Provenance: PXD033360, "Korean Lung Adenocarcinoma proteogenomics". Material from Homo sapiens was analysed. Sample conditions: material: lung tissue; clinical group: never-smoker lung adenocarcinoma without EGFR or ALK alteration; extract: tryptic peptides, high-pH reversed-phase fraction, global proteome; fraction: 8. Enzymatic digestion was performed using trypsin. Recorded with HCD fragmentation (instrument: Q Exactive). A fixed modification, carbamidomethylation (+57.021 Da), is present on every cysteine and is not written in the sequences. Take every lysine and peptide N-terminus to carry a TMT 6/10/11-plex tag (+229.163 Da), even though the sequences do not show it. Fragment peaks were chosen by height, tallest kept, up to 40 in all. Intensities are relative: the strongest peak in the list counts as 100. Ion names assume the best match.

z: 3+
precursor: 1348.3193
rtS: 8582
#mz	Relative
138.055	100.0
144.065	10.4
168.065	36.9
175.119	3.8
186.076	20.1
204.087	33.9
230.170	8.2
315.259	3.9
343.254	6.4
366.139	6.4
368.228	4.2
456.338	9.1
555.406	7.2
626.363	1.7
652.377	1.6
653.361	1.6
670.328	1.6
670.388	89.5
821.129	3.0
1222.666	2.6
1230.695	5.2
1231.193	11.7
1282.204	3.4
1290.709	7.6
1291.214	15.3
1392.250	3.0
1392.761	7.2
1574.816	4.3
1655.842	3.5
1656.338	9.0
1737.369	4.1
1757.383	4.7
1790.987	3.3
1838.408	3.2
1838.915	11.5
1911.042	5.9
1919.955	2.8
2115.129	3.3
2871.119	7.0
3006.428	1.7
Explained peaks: 138.055 -> ox HexNAc fragment, 144.065 -> ox HexNAc fragment, 168.065 -> ox HexNAc-2H2O, 175.119 -> y1, 186.076 -> ox HexNAc-H2O, 204.087 -> ox HexNAc, 230.170 -> whole tag, 315.259 -> a1, 343.254 -> b1, 366.139 -> ox HexHexNAc, 368.228 -> y3-NH3, 456.338 -> b2, 555.406 -> b3, 652.377 -> y6-H2O, 653.361 -> y6-NH3, 670.388 -> y6, 1290.709 -> Y1 2+, 1291.214 -> Y1 2+ isotope, 1392.250 -> Y2 2+, 1392.761 -> Y2 2+ isotope
Proposed peptide: IIVPLNNREN[Glycan:HexNAc5Hex4]ISDPTSPLR selected as M+2 90%
Mods: an N-glycan of composition HexNAc5Hex4 on N10; Share of listed intensity explained: 80%; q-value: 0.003; From protein: Immunoglobulin J chain (JCHAIN, P01591); Position in protein: 62-80; Species: Homo sapiens